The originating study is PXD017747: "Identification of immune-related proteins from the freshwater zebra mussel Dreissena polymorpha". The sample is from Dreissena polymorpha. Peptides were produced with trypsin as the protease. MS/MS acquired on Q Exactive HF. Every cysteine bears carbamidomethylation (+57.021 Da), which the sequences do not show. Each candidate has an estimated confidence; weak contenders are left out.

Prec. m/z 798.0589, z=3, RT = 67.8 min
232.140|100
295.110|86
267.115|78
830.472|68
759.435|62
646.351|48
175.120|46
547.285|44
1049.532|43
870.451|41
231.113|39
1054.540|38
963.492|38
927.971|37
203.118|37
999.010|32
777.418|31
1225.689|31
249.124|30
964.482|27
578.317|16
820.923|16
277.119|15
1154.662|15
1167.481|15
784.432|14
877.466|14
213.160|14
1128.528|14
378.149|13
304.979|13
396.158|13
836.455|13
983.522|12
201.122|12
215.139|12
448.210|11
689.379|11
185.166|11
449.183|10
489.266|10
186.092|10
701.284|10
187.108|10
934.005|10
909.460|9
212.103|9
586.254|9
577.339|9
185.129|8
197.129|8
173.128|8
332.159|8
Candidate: M[Oxidation]FTAAN[Deamidated]GDRADAPNIAIVVTDGR, very high
PTMs: oxidation on M1 and deamidation on N6 | Formula: C100H162N30O36S | Theoretical neutral mass: 2391.1489 Da | Share of listed intensity explained: 74% | Bond coverage: 15 of 22 | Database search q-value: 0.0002 | Organism: Dreissena polymorpha | Order not shown by the fragments: M1-F2, G7-D8, R9-D11, P13-I15, T20-D21
Ions assigned: 173.128 -> internal VT-CO, 175.120 -> y1, 185.129 -> internal IA, 185.166 -> internal IV-CO, 201.122 -> internal VT, 212.103 -> internal PN, 213.160 -> internal IV, 231.113 -> b2-CH4SO, 232.140 -> y2, 249.124 -> internal FT, 267.115 -> a2, 295.110 -> b2, 332.159 -> b3-CH4SO, 378.149 -> b3-H2O, 396.158 -> b3, 448.210 -> y4, 449.183 -> b4-H2O, 547.285 -> y5, 646.351 -> y6, 759.435 -> y7, 784.432 -> y15++, 830.472 -> y8, 870.451 -> y17++, 927.971 -> y18++, 963.492 -> y19++, 999.010 -> y20++, 1049.532 -> y21++, 1154.662 -> y11, 1167.481 -> b11, 1225.689 -> y12